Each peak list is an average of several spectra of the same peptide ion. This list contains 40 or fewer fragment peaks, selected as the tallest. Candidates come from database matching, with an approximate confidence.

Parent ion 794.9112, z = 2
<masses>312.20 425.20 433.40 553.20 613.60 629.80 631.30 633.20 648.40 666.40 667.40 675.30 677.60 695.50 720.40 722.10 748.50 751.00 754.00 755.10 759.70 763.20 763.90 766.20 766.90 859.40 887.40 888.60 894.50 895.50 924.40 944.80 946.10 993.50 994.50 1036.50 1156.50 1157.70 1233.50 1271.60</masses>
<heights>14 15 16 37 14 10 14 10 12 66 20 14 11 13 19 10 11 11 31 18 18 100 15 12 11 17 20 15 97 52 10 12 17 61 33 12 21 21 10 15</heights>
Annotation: 312.20 (y2 +HR), 425.20 (y3 +I), 553.20 (y4 +Q), 666.40 (y5 +L), 894.50 (y7 +DI), 993.50 (y8 +V), 1156.50 (y9 +Y), 1271.60 (y10 +D), 695.50 (b6), 1036.50 (b9 +DIL), 648.40 (y5-18), 667.40 (y5 M+1), 895.50 (y7 M+1), 994.50 (y8 M+1)
Interpretation: LGM(ox)DYVDILQIHR (prob. 0.99)
Modifications: oxidation on M3
Matched intensity: 50%
Bond coverage: 8 of 12
Species: Escherichia coli
Stretches of unproven order: L1-M3, D7-I8, H12-R13

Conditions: Sample origin: Escherichia coli. For these spectra the fragmentation method was CID. MS2 resolution: low (0.5 m/z tolerance).